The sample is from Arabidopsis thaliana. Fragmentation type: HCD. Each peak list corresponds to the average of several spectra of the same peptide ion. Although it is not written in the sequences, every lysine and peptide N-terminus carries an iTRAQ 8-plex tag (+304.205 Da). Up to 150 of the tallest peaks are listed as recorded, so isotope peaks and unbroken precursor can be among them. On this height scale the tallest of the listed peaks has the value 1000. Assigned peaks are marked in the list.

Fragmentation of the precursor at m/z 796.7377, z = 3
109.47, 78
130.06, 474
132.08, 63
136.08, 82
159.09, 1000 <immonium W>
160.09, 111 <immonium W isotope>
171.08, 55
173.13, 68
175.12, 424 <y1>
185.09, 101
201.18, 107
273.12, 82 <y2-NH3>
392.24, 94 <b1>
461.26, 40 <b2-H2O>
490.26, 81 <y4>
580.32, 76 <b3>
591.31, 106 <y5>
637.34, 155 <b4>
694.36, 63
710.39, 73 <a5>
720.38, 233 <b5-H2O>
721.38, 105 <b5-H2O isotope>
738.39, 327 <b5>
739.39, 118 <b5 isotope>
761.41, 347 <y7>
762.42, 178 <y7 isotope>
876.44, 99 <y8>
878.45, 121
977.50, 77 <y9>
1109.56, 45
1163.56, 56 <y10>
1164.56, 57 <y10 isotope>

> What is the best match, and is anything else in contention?
SSTGTWTTVWTDGLTSLDR (prob. 99%)

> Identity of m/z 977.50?
The signal at m/z 977.50 is annotated y9: the last 9 residues (TDGLTSLDR), charge 1+.

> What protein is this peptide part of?
Ribulose bisphosphate carboxylase large chain (rbcL, O03042), residues 61 to 79.